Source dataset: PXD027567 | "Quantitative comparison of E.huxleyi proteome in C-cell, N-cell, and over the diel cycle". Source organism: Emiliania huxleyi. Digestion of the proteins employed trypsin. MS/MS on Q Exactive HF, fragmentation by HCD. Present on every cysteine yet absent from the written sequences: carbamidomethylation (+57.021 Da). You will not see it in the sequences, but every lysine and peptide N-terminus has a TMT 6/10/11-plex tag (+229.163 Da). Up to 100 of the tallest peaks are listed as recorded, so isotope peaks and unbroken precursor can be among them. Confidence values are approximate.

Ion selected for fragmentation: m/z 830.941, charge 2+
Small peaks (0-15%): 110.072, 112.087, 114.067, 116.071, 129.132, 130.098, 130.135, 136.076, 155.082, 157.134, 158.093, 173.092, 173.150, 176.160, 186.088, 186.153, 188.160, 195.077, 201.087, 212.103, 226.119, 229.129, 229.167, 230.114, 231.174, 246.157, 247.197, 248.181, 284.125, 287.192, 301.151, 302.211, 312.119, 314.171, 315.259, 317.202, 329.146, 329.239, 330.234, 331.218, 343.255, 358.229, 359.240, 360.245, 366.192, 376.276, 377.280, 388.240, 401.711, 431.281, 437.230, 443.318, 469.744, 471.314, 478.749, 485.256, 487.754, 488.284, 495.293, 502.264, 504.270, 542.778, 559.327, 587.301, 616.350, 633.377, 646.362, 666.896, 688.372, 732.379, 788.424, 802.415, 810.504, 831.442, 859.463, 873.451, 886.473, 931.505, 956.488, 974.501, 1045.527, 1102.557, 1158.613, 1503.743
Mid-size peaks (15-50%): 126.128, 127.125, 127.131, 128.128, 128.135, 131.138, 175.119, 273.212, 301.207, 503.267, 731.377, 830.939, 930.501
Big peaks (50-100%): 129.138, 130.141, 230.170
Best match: ASDLDAATQAELAR [0.99]
Mods: only the fixed ones; Elemental formula: C66[13C]4H118N19[15N]O26; Explained intensity: 80%; Bonds covered: 13 of 13; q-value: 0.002; From protein: ATP synthase subunit alpha, chloroplastic (atpA, Q4G397); Protein's organism: Emiliania huxleyi; Specificity: one end was not made by the enzyme
Fragment matches: intact tag at 230.170, tag reporter at 129.138, tag reporter at 130.141, tag reporter at 127.125, b3 at 503.267, tag reporter at 128.135, tag reporter at 126.128, tag reporter at 127.131, tag reporter at 128.128, y1 at 175.119, y9 at 930.501, tag reporter at 131.138, b5 at 731.377, b1 at 301.207, a1 at 273.212, prec^2 at 830.939, tag reporter at 129.132, y3 at 359.240, b7 at 873.451, prec^2 M+1 at 831.442, tag reporter at 130.135, b2 at 388.240, b6 at 802.415, b4 at 616.350, y1-NH3 at 158.093, intact tag M+1 at 231.174, int TQ at 230.114, y11 at 1158.613, y9 M+1 at 931.505, b3 M+1 at 504.270, y2-NH3 at 229.129, b5 M+1 at 732.379, y3 M+1 at 360.245, y10 at 1045.527, y2 at 246.157, int AT-H2O at 155.082, b8 at 974.501, b8-H2O at 956.488, int QAE at 329.146, int AEL at 314.171, b1 M+1 at 302.211, y8 at 859.463, int ATQ at 301.151, int AT at 173.092, imm. R-NH3 at 112.087, int TQ-H2O at 212.103, b9 at 1102.557, b3-H2O at 485.256, y7 at 788.424, int AE at 201.087, y4 at 488.284